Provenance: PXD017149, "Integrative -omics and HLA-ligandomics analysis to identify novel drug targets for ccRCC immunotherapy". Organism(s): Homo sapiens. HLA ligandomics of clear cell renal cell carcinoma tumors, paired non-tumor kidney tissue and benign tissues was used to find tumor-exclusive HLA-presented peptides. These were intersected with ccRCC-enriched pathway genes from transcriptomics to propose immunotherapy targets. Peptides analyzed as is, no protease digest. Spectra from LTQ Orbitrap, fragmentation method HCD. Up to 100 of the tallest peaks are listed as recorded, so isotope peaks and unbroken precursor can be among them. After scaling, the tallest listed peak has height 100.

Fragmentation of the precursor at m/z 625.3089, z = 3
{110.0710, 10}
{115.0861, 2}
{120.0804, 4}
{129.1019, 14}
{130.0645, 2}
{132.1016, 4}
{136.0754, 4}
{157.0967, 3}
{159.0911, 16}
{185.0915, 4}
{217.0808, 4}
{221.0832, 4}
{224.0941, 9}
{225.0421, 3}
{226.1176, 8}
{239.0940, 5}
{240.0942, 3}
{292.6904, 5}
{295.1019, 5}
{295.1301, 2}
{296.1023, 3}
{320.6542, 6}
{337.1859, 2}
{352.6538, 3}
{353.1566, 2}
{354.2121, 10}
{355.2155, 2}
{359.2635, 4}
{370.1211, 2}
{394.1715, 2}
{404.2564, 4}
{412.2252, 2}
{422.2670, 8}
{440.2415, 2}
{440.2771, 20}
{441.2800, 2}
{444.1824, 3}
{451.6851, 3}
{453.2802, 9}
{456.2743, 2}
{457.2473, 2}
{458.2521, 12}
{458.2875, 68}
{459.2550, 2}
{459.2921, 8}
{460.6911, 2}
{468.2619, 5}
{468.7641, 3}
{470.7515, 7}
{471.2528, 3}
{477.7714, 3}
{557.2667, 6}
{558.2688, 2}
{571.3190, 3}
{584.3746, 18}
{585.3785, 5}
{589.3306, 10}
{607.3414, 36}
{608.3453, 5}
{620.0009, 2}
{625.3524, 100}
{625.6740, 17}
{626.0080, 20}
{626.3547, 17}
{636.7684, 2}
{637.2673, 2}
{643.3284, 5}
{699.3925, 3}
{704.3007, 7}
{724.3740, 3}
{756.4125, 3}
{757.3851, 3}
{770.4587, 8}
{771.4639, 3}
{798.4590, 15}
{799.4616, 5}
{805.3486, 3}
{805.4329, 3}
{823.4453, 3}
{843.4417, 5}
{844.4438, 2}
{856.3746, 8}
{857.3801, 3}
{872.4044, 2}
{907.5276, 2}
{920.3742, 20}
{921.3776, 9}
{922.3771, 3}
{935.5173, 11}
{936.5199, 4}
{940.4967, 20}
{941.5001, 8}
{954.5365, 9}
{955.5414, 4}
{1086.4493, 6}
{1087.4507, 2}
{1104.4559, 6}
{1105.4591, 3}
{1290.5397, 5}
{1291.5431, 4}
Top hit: DGRDIM[+15.9949]TDPSWPQKVI 0.99
Mass error: +0.5 ppm
Bond coverage: 9 of 15
Source protein: Collagen alpha-1(XV) chain (COL15A1, P39059)
Organism: Homo sapiens
Residues whose order the peaks leave open: D1-D4, P9-S10, P12-Q13, K14-V15
Peak annotations: 132.1016 -> y1 +I; 359.2635 -> y3 +KV; 584.3746 -> y5 +PQ; 292.6904 -> y5++; 770.4587 -> y6 +W; 954.5365 -> y8 +PS; 477.7714 -> y8++; 444.1824 -> b4; 557.2667 -> b5 +I; 704.3007 -> b6 +M[+15.9949]; 352.6538 -> b6++; 805.3486 -> b7 +T; 920.3742 -> b8 +D; 460.6911 -> b8++; 1104.4559 -> b10 +PS; 1290.5397 -> b11 +W; 394.1715 -> b7-H2O++; 856.3746 -> b8-CH4SO; 451.6851 -> b8-H2O++; 1086.4493 -> b10-H2O; 636.7684 -> b11-H2O++; 354.2121 -> internal PQK; 453.2802 -> internal PQKV; 724.3740 -> internal PSWPQK; 159.0911 -> Imm-W; 353.1566 -> b6++ 13C; 355.2155 -> internal PQK 13C; 558.2688 -> b5 13C; 585.3785 -> y5 13C; 637.2673 -> b11-H2O++ 13C; 771.4639 -> y6 13C; 857.3801 -> b8-CH4SO 13C; 921.3776 -> b8 13C; 922.3771 -> b8 13C2; 955.5414 -> y8 13C; 1087.4507 -> b10-H2O 13C; 1105.4591 -> b10 13C; 1291.5431 -> b11 13C